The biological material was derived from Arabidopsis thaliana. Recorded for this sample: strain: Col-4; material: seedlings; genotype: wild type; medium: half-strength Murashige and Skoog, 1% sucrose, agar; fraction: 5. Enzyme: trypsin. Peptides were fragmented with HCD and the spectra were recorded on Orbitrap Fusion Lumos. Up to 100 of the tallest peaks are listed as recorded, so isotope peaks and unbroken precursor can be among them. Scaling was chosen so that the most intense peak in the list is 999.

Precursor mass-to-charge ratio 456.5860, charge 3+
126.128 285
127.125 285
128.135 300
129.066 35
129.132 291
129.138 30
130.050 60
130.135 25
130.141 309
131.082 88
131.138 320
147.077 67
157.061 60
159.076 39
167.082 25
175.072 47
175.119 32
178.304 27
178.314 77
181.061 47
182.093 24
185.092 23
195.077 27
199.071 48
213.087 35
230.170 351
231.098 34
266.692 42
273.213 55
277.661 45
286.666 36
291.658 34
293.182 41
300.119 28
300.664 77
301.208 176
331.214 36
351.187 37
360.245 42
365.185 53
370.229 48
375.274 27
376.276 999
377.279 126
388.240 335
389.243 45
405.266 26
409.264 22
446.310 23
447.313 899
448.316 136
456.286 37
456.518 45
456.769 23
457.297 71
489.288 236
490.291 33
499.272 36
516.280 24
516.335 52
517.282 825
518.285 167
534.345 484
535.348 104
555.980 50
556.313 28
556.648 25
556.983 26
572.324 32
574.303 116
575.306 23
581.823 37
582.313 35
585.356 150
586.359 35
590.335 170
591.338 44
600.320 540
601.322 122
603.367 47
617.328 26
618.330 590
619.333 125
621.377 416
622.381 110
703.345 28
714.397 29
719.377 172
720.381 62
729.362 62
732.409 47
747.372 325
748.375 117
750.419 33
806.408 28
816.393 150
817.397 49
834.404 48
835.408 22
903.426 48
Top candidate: [TMT6plex]-ASETESSAK[TMT6plex]
Estimated confidence: confident, 99%
PTMs: a TMT 6/10/11-plex tag on the N-terminus and a TMT 6/10/11-plex tag on K9 | Elemental formula: C51[13C]8H100N12[15N]2O22 | Precursor mass error: +1.2 ppm | Bonds covered: 8 of 8 | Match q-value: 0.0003 | Order not shown by the fragments: none
Ions assigned: 376.276 is y1, 447.313 is y2, 534.345 is y3, 621.377 is y4, 750.419 is y5, 301.208 is b1, 388.240 is b2, 517.282 is b3, 618.330 is b4, 747.372 is b5, 834.404 is b6, 516.335 is y3-H2O, 603.367 is y4-H2O, 732.409 is y5-H2O, 370.229 is b2-H2O, 499.272 is b3-H2O, 600.320 is b4-H2O, 729.362 is b5-H2O, 816.393 is b6-H2O, 903.426 is b7-H2O, 273.213 is a1, 360.245 is a2, 489.288 is a3, 590.335 is a4, 719.377 is a5, 806.408 is a6, 131.082 is int. SA-CO, 147.077 is int. SS-CO, 157.061 is int. SS-H2O, 159.076 is int. SA, 175.072 is int. SS, 213.087 is int. ET-H2O, 231.098 is int. ET, 230.170 is whole tag, 126.128 is reporter ion, 127.125 is reporter ion, 128.135 is reporter ion, 129.132 is reporter ion, 129.138 is reporter ion, 130.135 is reporter ion, 130.141 is reporter ion, 131.138 is reporter ion, 377.279 is y1 iso1, 389.243 is b2 iso1, 448.316 is y2 iso1, 490.291 is a3 iso1, 518.285 is b3 iso1, 535.348 is y3 iso1, 591.338 is a4 iso1, 601.322 is b4-H2O iso1, 619.333 is b4 iso1, 622.381 is y4 iso1, 720.381 is a5 iso1, 748.375 is b5 iso1, 817.397 is b6-H2O iso1, 835.408 is b6 iso1